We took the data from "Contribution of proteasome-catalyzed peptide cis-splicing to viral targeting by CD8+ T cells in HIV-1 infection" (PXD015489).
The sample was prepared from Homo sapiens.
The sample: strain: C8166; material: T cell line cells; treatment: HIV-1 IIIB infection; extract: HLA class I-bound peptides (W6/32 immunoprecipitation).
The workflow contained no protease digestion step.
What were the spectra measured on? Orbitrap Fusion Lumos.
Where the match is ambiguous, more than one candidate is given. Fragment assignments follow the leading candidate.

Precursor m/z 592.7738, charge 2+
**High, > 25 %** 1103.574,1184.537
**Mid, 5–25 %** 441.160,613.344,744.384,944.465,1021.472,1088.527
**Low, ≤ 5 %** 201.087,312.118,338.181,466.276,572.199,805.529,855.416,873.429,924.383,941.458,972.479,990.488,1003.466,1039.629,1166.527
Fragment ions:
b3+: 312.12
y2+: 338.18
b4+: 441.16
y3+: 466.28
b5+: 572.20
y4+: 613.34
y5+: 744.38
y6-H2O+: 855.42
y6+: 873.43
y7+: 944.47
b8+: 1003.47
prec+: 1184.54
Likeliest peptide: [Gln->pyro-Glu]-QEAEMFKRY [99%]
Modified residues: cyclisation to pyroglutamate on the N-terminus | Formula: C53H77N13O16S | Theoretical neutral mass: 1183.5332 Da | Intensity explained: 66% | Bond coverage: 7 of 8 | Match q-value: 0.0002 | Organism: Homo sapiens | Measured neutral mass: 1183.533 Da